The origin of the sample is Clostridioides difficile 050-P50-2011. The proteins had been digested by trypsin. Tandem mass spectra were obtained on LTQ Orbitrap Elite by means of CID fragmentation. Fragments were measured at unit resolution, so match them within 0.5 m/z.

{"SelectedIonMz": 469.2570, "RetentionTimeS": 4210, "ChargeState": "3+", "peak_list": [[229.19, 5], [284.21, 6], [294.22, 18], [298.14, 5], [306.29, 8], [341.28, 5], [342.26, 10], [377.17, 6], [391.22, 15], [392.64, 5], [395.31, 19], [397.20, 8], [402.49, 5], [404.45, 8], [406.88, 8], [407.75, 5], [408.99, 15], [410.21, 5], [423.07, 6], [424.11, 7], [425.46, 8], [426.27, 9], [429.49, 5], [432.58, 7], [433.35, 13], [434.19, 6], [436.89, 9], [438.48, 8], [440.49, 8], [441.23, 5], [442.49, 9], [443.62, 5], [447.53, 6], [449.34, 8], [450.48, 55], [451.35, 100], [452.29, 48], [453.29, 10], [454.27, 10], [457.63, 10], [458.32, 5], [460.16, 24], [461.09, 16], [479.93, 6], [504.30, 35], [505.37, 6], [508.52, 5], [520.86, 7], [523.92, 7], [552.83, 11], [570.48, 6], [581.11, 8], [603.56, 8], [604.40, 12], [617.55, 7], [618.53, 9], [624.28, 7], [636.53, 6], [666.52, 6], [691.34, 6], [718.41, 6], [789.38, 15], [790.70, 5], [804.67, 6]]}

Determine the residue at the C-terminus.
Lysine (K).

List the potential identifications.
VALYGVDALIEDK (almost certain)

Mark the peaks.
y3 (391.22) | y11++ (618.53) | b3 (284.21) | b7 (718.41) | b8 (789.38) | b8++ (395.31) | y10-H2O++ (552.83) | y4 or b5 (504.30)

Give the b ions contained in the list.
b3, b7 and b8.

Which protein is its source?
Formate acetyltransferase (plfB, A0AAX3H071), residues 177 to 189; the same sequence is also encoded elsewhere (other genes: 2).

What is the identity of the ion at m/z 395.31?
Ion b8++ is the peak at m/z 395.31: the first 8 residues (VALYGVDA), charge 2+.

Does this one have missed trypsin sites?
Zero missed sites.